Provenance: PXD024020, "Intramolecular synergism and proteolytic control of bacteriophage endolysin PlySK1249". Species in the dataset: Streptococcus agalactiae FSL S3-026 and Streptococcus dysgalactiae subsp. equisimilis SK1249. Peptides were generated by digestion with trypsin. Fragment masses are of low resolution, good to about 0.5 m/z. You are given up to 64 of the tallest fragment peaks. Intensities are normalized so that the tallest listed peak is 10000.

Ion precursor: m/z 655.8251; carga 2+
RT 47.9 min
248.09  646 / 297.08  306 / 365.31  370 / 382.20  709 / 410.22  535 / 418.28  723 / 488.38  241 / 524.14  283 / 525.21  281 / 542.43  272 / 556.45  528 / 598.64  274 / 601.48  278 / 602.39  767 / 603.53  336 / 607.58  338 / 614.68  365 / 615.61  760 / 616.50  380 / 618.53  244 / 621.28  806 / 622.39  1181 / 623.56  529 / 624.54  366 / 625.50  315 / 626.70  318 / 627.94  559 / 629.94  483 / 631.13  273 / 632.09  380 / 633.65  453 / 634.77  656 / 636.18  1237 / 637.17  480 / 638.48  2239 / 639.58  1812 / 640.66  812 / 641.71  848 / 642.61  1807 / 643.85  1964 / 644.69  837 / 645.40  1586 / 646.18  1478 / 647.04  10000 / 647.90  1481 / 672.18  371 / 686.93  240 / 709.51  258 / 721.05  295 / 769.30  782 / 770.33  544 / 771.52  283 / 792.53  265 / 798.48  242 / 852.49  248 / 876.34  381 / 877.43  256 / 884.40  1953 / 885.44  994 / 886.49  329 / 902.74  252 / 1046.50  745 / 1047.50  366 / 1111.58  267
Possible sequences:
1) QANIDM(ox)GFGITK | confident
Chemical formula: C56H91N15O19S | Share of listed intensity explained: 40% | Backbone bonds with an ion: 6 of 11 | Neutral mass: 1309.636 Da | Termini: one end was not made by the enzyme | Order not fixed by the main ion series: Q1-A2, N3-I4, G7-F8, G9-I10, T11-K12
Ion assignments: y2 (248.09), y4 (418.28), y6 (622.39), y7 (769.30), y8 (884.40), y10 (1111.58), b3-17 (297.08), b4-17 (410.22), b5-18 (524.14), b6-17 (672.18), b8-17 (876.34), b10-17 (1046.50), prec-18^2 (647.04), y6 13C (623.56), b8-17 13C (877.43), y8 13C (885.44), b10-17 13C (1047.50)